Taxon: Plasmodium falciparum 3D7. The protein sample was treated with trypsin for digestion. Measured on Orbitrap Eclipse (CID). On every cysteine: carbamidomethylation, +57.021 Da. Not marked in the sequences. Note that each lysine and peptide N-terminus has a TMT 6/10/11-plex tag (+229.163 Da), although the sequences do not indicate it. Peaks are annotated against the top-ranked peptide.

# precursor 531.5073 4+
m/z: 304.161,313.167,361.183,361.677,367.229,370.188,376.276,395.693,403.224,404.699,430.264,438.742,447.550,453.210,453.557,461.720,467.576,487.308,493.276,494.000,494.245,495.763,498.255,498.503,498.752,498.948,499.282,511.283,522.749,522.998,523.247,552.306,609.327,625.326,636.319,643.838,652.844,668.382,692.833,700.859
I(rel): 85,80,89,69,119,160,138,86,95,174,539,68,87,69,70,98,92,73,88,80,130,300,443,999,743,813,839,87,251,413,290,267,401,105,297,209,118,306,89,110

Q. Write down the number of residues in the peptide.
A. Peptide length = 14 residues.

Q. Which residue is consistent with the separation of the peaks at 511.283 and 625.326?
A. The two peaks differ by 114.043; this matches asparagine (N), residue mass 114.043.

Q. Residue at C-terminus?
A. Lysine (K).

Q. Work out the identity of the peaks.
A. 609.327 -> y8^2, 668.382 -> y3, 495.763 -> y6^2, 552.306 -> y7^2, 643.838 -> y9-H3PO4^2, 404.699 -> b6-H3PO4^2, 370.188 -> b5^2, 376.276 -> y1, 367.229 -> b1, 700.859 -> y10-H3PO4^2, 625.326 -> b4, 461.720 -> b7-H3PO4^2, 403.224 -> y4^2, 361.183 -> b5-H2O^2, 692.833 -> y9^2, 493.276 -> b3-H2O, 511.283 -> b3, 304.161 -> b4-H2O^2, 313.167 -> b4^2, 487.308 -> y2-H2O, 361.677 -> b5-NH3^2, 438.742 -> y5^2

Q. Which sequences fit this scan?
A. {"HGSNNS[Phospho]NINAHYEK": "98%"}